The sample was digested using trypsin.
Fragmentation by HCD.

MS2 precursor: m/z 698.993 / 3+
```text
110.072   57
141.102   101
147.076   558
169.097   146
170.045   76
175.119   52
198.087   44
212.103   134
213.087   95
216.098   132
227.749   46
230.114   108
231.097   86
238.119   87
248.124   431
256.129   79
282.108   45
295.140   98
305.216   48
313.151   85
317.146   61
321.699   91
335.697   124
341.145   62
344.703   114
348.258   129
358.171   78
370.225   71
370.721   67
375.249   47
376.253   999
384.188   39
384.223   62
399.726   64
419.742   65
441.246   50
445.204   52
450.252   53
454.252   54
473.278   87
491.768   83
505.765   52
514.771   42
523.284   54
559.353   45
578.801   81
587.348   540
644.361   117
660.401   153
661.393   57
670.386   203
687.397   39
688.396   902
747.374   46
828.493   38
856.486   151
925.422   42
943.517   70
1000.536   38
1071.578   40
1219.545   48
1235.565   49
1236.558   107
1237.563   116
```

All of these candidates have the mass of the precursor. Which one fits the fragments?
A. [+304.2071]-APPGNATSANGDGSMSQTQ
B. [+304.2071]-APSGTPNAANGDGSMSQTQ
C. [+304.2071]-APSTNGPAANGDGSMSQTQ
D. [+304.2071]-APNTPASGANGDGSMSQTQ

D, that is, [+304.2071]-APNTPASGANGDGSMSQTQ.

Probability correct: 99%
What each peak is: 147.076 -> y1 | 248.124 -> y2 | 376.253 -> b1 | 587.348 -> b3 | 688.396 -> b4 | 856.486 -> b6 | 943.517 -> b7 | 1000.536 -> b8 | 1071.578 -> b9 | 230.114 -> y2-H2O | 231.097 -> y2-NH3 | 358.171 -> y3-H2O | 445.204 -> y4-H2O | 670.386 -> b4-H2O | 348.258 -> a1 | 559.353 -> a3 | 660.401 -> a4 | 828.493 -> a6 | 141.102 -> int(PA-CO) | 169.097 -> int(PA) | 198.087 -> int(NT-H2O) | 212.103 -> int(PN) | 216.098 -> int(NT) | 238.119 -> int(PAS-H2O) | 256.129 -> int(PAS) | 295.140 -> int(PNT-H2O) | 313.151 -> int(PNT) | 317.146 -> int(SQT) | 384.188 -> int(NTPA) | 305.216 -> cleaved tag